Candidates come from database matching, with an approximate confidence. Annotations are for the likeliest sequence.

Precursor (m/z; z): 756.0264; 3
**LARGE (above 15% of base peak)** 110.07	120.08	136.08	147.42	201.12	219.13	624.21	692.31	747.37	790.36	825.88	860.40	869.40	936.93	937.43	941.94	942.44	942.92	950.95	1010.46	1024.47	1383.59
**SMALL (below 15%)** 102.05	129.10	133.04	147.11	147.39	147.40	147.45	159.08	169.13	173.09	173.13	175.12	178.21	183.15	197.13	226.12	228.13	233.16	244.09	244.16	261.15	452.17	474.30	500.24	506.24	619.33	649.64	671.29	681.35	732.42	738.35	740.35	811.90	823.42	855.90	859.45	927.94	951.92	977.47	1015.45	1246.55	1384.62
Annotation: imm(F) (120.08), b19-17(2+) (942.44), b20(2+) (1024.47), b19(2+) (950.95), b19-18(2+) (941.94), b18-18(2+) (860.40), b18(2+) (869.40), imm(Y) (136.08), imm(H) (110.07), b6 (624.21), b14(2+) (692.31), y19-17(2+) (1010.46), b17(2+) (825.88), y2 (219.13), b16(2+) (790.36), y2-18 (201.12), b14 (1383.59), FL-28 internal (233.16), b13 (1246.55), PV-28 internal (169.13), b20-18(2+) (1015.45), FL internal (261.15), AS internal (159.08), GPC[Carbamidomethyl]H internal (452.17), PV internal (197.13), NI internal (228.13), imm(C(cam)) (133.04)
Plausible peptides:
* GDGPC[Carbamidomethyl]HPAAGVNIHPVASYFLS (high)
Chemical formula: C101H148N28O30S; Theoretical neutral mass: 2265.0637 Da; Error: -2.8 ppm; Cleavages seen: 8 of 21; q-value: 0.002; Precursor neutral mass: 2265.057 Da; Cleavage: one end was not made by the enzyme

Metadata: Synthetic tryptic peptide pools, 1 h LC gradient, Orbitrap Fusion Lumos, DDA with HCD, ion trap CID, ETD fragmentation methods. Sample conditions: run type: standard; material: synthetic tryptic peptide pool. Fragmented using HCD. Sample: chemically synthesised peptides.